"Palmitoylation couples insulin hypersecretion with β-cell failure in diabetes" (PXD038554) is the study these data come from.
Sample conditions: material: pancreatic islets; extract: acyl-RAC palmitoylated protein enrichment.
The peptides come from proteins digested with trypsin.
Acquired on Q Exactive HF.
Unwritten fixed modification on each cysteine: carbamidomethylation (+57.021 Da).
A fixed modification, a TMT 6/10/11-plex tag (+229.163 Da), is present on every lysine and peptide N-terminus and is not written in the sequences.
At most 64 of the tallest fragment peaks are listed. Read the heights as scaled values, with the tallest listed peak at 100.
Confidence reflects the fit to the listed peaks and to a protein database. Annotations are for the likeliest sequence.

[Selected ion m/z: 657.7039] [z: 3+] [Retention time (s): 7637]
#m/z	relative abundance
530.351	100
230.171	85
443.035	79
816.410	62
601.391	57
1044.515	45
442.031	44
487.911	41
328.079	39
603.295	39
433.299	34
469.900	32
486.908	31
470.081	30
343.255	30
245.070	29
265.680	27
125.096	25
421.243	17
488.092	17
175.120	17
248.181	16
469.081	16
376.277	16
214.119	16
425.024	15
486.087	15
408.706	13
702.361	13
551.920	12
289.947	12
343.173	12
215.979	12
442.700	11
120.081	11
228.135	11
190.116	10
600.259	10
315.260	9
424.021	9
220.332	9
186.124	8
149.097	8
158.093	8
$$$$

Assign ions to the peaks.
376.277 -> y1 +K, 433.299 -> y2 +G, 530.351 -> y3 +P, 265.680 -> y3(2+), 601.391 -> y4 +A, 603.295 -> b4, 702.361 -> b5 +V, 816.410 -> b6 +N, 1044.515 -> b8 +VE, 230.171 -> whole tag

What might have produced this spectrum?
{"NSGDVNVEINVAPGK": 0.99}

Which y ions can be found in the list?
y1, y2, y3 and y4.

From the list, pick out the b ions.
b4, b5, b6 and b8.

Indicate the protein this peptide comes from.
Keratin, type I cytoskeletal 9 (KRT9, P35527, Homo sapiens), residues 303 to 317.

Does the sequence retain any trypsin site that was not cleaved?
The peptide contains none.